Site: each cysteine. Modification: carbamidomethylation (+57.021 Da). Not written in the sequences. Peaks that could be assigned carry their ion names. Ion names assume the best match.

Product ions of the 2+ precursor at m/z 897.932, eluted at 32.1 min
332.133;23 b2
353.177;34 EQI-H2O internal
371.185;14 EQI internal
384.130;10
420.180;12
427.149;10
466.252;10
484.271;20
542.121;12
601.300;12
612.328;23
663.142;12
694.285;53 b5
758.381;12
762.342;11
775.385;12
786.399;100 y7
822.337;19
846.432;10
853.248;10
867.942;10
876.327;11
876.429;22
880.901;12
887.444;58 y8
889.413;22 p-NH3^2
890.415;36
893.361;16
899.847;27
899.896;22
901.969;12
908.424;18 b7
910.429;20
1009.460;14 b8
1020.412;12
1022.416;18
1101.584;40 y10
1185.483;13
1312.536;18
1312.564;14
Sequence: CK(carb)SQFTITPGSEQIR
P(correct): 35%
Next best: (carb)-CKSQFTITPGSEQIR 5%
Same sequence; the site is what is uncertain.
Observed mass: 1793.849 Da

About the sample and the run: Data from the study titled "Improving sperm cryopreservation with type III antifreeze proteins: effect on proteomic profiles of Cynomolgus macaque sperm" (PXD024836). Sample details: organism: Macaca fascicularis; material: sperm. Protease: trypsin. Tandem mass spectra were obtained on timsTOF Pro.